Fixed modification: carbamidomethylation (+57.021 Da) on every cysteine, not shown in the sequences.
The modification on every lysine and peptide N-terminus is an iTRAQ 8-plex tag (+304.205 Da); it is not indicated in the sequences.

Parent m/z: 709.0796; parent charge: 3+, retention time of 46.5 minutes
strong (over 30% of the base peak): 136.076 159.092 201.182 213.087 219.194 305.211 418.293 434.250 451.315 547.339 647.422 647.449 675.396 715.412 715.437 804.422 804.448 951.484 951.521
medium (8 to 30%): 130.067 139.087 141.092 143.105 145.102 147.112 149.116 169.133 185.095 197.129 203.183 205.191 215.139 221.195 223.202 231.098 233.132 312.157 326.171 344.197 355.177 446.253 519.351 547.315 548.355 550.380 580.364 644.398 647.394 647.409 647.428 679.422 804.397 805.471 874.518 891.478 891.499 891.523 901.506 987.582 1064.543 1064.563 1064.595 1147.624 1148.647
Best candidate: IEQEFLTEALPVK
Reliability: almost certain
Competing matches: nothing close
Modifications: only the fixed ones; Formula: C84[13C]14H161N21[15N]2O28; Monoisotopic mass: 2124.2292 Da; From protein: Ribonucleoside-diphosphate reductase subunit M2 (RRM2, A0ABI7XBD3); Species: Felis catus; Order not fixed by the main ion series: T7-L10
Peak labels: 305.211: intact tag, 418.293: b1, 451.315: y1, 519.351: a2, 547.339: b2, 550.380: y2, 647.409: a3, 647.449: y3, 675.396: b3, 804.448: b4, 951.521: b5, 1064.595: b6, 1147.624: b7-H2O

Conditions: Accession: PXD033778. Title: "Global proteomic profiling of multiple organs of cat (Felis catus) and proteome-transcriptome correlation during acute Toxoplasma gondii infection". The sample was prepared from Felis catus. Conditions of this sample: time: 7 days post-infection. The digesting enzyme was trypsin. Tandem mass spectra were obtained on TripleTOF 5600.